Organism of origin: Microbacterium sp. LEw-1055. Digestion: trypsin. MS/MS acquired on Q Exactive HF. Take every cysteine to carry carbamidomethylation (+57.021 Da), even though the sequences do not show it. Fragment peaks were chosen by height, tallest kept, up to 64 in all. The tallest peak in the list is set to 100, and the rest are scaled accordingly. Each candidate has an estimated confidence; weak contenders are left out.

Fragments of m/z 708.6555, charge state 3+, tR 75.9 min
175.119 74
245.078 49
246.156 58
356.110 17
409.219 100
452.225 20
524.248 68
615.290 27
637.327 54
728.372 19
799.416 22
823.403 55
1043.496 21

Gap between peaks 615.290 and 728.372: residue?
The separation is 113.082, consistent with leucine or isoleucine (L/I) at residue mass 113.084.

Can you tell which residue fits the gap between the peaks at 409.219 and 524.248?
The difference is 115.029, which corresponds to aspartate (D), residue mass 115.027.

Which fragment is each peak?
175.119 [y1]; 246.156 [y2]; 409.219 [y3]; 524.248 [y4]; 637.327 [y5]; 823.403 [y7]; 452.225 [b5]; 615.290 [b6]; 728.372 [b7]; 799.416 [b8]; 245.078 [ED internal]

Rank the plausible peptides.
SGVAHYLAEDEEDALDYAR
P(correct): 0.99

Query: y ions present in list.
y1, y2, y3, y4, y5 and y7.

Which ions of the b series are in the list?
b5, b6, b7 and b8.